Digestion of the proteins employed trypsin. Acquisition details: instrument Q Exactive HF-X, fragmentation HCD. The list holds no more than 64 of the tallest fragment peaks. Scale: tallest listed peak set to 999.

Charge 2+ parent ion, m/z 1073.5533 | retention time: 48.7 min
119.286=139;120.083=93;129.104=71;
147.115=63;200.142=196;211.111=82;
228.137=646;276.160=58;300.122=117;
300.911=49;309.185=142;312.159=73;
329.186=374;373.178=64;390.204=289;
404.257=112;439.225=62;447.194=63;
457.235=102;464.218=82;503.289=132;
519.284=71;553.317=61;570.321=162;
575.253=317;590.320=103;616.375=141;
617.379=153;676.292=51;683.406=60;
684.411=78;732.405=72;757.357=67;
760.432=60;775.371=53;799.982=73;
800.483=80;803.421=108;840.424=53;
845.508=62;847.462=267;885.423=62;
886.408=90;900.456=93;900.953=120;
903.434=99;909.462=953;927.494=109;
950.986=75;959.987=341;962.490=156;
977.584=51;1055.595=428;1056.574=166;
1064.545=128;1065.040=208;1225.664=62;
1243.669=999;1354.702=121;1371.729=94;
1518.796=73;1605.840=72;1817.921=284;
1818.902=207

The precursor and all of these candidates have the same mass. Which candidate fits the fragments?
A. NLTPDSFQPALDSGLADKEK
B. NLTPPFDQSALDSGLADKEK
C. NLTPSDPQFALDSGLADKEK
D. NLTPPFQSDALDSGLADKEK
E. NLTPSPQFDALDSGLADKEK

Answer: A
Matched b and y ions by option: 20 for A, 13 for B, 14 for C, 13 for D and 13 for E.

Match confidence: firm
Fragment matches: 120.083 [immonium F] | 129.104 [y1-H2O] | 147.115 [y1] | 200.142 [a2] | 211.111 [b2-NH3] | 228.137 [b2] | 276.160 [y2] | 300.122 [internal PDS] | 312.159 [b3-NH3] | 329.186 [b3] | 373.178 [internal DKE] | 404.257 [y3] | 447.194 [internal PDSF] | 519.284 [y4] | 575.253 [internal PDSFQ] | 590.320 [y5] | 757.357 [b7-H2O] | 760.432 [y7] | 775.371 [b7] | 803.421 [y15²⁺] | 847.462 [y8] | 885.423 [b8-H2O] | 886.408 [b8-NH3] | 900.456 [y17-H2O²⁺] | 900.953 [y17-NH3²⁺] | 903.434 [b8] | 909.462 [y17²⁺] | 950.986 [y18-H2O²⁺] | 959.987 [y18²⁺] | 962.490 [y9] | 1064.545 [precursor-H2O²⁺] | 1065.040 [precursor-NH3²⁺] | 1225.664 [y12-H2O] | 1243.669 [y12] | 1354.702 [y13-NH3] | 1371.729 [y13] | 1518.796 [y14] | 1605.840 [y15] | 1817.921 [y17]